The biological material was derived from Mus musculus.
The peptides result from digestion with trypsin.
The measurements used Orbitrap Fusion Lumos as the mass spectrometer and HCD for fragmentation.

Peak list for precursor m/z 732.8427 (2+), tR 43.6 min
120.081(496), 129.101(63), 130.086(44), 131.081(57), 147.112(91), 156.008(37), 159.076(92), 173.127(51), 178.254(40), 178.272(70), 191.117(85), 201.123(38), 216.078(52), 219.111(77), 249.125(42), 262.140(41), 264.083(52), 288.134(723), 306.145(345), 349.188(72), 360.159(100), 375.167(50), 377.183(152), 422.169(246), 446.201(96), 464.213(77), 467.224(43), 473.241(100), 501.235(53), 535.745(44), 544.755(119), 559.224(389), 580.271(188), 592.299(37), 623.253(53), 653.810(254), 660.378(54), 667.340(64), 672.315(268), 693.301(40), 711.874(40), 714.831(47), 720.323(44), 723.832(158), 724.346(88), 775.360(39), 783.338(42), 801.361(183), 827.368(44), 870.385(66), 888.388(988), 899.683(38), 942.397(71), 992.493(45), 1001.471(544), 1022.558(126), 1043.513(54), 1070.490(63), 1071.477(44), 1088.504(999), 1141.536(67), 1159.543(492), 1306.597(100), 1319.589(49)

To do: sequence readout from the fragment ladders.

Taking the precursor at m/z 732.8427 with its charge of 2+, we get a neutral mass of 1463.671 Da.

y ions, from the C-terminus, starting at water plus a proton (19.018):
y1 147.112: +128.094 = K
y2 262.140: +115.028 = D
y3 422.169: +160.029 = C(+57.02)
y4 559.224: +137.055 = H
y5 672.315: +113.091 = L/I
y6 801.361: +129.046 = E
y7 888.388: +87.027 = S
y8 1001.471: +113.083 = L/I
y9 1088.504: +87.033 = S
y10 1159.543: +71.039 = A
y11 1306.597: +147.054 = F
Last y -> MH+ (whole peptide): 158.08 = a mass that would fit A + S, or G + T

b ladder, read from the N-terminal end, beginning with a proton (1.007):
b2 159.076: +158.069 = a mass that would fit A + S, or G + T
b3 306.145: +147.069 = F
b4 377.183: +71.038 = A
b5 464.213: +87.030 = S
b? 1043.513: +579.300 = residues left unassigned
MH+ less water exceeds the last b ion by 403.15, corresponding to residues left unassigned

That gives [158.069 Da]FASLSELHC[Carbamidomethyl]DK; these steps do not settle the rest. Any L could be I.

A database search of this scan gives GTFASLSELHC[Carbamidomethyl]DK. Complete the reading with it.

Gap 158.069 -> GT (158.069)
Calculated mass 1463.671 Da; observed 1463.671 Da.

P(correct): 0.99
Fragment matches: 120.081 is imm F; 129.101 is y1-18; 130.086 is y1-17; 131.081 is a2; 147.112 is y1; 159.076 is b2; 173.127 is int SL-28; 191.117 is int FA-28; 201.123 is int SL; 219.111 is int FA; 249.125 is int TF; 262.140 is y2; 288.134 is b3-18; 306.145 is b3; 349.188 is a4; 377.183 is b4; 422.169 is y3; 446.201 is b5-18; 464.213 is b5; 467.224 is int SELH; 501.235 is y8(2+); 535.745 is y9-18(2+); 544.755 is y9(2+); 559.224 is y4; 580.271 is y10(2+); 653.810 is y11(2+); 672.315 is y5; 723.832 is precursor-18(2+); 775.360 is b8-18; 783.338 is y6-18; 801.361 is y6; 870.385 is y7-18; 888.388 is y7; 1001.471 is y8; 1043.513 is b10; 1070.490 is y9-18; 1071.477 is y9-17; 1088.504 is y9; 1141.536 is y10-18; 1159.543 is y10; 1306.597 is y11